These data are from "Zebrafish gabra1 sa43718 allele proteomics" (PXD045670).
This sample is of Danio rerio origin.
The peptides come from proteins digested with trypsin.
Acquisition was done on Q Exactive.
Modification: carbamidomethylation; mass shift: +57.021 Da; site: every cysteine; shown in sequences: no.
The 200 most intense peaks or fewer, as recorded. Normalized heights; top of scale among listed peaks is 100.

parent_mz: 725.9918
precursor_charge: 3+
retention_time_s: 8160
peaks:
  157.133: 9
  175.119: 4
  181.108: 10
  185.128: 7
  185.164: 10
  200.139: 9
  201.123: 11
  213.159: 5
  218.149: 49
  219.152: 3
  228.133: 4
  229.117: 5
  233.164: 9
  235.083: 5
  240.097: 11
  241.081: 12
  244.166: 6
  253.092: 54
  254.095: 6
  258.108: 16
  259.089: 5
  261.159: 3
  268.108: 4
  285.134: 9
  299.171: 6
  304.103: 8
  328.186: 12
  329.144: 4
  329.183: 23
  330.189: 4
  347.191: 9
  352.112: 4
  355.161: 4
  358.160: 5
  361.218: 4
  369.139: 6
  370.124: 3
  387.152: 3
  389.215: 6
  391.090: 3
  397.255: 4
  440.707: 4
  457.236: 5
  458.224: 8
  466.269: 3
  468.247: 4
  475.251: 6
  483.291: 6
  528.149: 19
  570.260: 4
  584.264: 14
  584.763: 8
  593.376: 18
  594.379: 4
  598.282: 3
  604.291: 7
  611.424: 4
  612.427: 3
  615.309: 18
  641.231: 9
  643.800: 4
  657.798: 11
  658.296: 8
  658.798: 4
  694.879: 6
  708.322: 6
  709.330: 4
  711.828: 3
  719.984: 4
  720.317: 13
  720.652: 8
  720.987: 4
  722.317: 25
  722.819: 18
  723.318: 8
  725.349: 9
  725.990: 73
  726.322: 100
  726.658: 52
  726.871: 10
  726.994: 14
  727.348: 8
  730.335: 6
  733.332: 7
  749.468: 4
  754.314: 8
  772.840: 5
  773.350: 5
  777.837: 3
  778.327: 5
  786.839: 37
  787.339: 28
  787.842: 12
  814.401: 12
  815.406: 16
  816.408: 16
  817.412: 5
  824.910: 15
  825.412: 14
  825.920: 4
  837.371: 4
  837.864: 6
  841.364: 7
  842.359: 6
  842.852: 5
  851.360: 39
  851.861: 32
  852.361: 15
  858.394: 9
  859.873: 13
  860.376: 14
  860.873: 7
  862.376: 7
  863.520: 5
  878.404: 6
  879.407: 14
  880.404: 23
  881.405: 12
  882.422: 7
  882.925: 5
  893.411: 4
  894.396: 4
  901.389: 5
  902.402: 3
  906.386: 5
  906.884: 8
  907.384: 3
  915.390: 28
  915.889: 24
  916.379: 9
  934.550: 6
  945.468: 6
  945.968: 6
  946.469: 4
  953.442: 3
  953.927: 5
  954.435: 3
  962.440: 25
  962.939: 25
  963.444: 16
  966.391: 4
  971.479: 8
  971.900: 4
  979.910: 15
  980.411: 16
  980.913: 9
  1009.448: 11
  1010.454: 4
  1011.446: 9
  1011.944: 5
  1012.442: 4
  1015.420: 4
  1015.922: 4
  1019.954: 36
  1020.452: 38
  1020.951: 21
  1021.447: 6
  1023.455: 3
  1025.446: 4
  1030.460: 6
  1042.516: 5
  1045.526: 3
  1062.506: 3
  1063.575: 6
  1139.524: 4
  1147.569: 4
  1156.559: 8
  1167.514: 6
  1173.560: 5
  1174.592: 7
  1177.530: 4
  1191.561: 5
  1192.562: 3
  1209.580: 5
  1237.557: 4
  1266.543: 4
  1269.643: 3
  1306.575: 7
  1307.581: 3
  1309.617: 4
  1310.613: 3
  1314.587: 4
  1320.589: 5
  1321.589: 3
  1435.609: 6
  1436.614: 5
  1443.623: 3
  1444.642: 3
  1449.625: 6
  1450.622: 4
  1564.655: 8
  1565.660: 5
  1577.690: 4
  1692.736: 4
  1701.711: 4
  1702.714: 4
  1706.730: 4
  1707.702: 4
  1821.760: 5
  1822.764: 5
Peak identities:
y2 +AK: 218.15
y3 +E: 347.19
y4 +Q: 475.25
y5 +E: 604.29
y6 +E: 733.33
y7 +E: 862.38
y8 +F: 1009.45
y10 +EQ: 1266.54
y11^2 +R: 711.83
y13^2 +LL: 824.91
y14^2 +D: 882.42
y15^2 +C: 962.44
y16^2 +D: 1019.95
b2 +HD: 253.09
b4 +CD: 528.15
b5 +L: 641.23
b6 +L: 754.31
b9 +REQ: 1167.51
b9^2: 584.26
b10 +F: 1314.59
b10^2: 657.80
b11 +E: 1443.62
b11^2: 722.32
b12^2 +E: 786.84
b13 +E: 1701.71
b13^2: 851.36
b14^2 +Q: 915.39
b15^2 +E: 979.91
b16^2 +A: 1015.42
y2-18: 200.14
y2-17: 201.12
y3-18: 329.18
y4-18: 457.24
y4-17: 458.22
y15-18^2: 953.44
y15-17^2: 953.93
y16-17^2: 1011.45
b2-18: 235.08
b12-18^2: 777.84
b12-17^2: 778.33
b14-18^2: 906.39
b14-17^2: 906.88
a6: 726.32
a9: 1139.52
prec-18^3: 719.98
prec-17^3: 720.32
prec^3: 725.99
internal-DL: 229.12
internal-EQ-18: 240.10
internal-EE-18: 241.08
internal-EQ: 258.11
internal-EE: 259.09
internal-QEA: 329.14
internal-EEQ-18: 369.14
internal-EEQ: 387.15
internal-DCD: 391.09
y2 13C: 219.15
b2 13C: 254.10
y3-18 13C: 330.19
b9^2 13C: 584.76
b10^2 13C: 658.30
b10^2 13C2: 658.80
prec-17^3 13C: 720.65
prec-17^3 13C2: 720.99
b11^2 13C: 722.82
b11^2 13C2: 723.32
b12^2 13C: 787.34
b12^2 13C2: 787.84
y13^2 13C: 825.41
y13^2 13C2: 825.92
b13^2 13C: 851.86
b13^2 13C2: 852.36
y14^2 13C: 882.93
b14-17^2 13C: 907.38
b14^2 13C: 915.89
y15-17^2 13C: 954.44
y15^2 13C: 962.94
y15^2 13C2: 963.44
b15^2 13C: 980.41
b15^2 13C2: 980.91
y8 13C: 1010.45
y16-17^2 13C: 1011.94
y16-17^2 13C2: 1012.44
b16^2 13C: 1015.92
y16^2 13C: 1020.45
y16^2 13C2: 1020.95
y16^2 13C3: 1021.45
b13 13C: 1702.71
Matches:
#1 HDCDLLREQFEEEQEAK (prob. 99%)
Modifications: only the fixed ones | Precursor error: -0.1 ppm | Intensity explained: 61% | Bond coverage: 15 of 16 | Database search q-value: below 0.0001 | Observed mass: 2174.954 Da